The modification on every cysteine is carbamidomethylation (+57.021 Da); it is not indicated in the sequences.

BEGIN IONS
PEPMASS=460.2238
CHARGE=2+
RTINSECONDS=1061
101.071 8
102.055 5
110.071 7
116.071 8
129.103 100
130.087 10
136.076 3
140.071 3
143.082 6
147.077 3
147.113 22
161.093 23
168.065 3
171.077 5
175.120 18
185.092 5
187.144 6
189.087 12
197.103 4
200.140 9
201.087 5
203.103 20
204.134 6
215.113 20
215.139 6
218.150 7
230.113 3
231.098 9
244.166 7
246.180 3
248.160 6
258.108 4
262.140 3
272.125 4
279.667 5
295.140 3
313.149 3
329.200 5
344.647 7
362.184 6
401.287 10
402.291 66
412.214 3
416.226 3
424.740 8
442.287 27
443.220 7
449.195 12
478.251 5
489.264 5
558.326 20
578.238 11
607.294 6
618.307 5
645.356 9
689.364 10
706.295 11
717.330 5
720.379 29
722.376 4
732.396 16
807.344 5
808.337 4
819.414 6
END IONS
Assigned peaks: 147.113 [y1 +K], 218.150 [y2 +A], 489.264 [y5 +AEA], 618.307 [y6 +E], 231.098 [b2 +TE], 129.103 [y1-H2O], 130.087 [y1-NH3], 200.140 [y2-H2O], 203.103 [a2], 102.055 [imm. E]
Top hit: TEAEAEAAK
Match probability: 0.90
Mass error: +3.9 ppm
Bond coverage: 5 of 8
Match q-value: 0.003
Protein match: Proteasome subunit alpha type (A0A8R2M533)
Observed mass: 918.433 Da
Order not shown by the fragments: T1-E2, A5-A7

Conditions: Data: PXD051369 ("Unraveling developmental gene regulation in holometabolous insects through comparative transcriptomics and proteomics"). The sample analysed here came from Bombyx mori. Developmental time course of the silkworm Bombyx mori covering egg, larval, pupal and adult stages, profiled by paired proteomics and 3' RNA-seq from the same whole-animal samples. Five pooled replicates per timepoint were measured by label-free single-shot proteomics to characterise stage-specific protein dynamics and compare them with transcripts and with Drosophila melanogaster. Recorded for this sample: material: whole animal; time: pupa, day 3 post-pupation; stage: pupa. Protease used: trypsin. How were the spectra acquired? On Orbitrap Exploris 480, using HCD.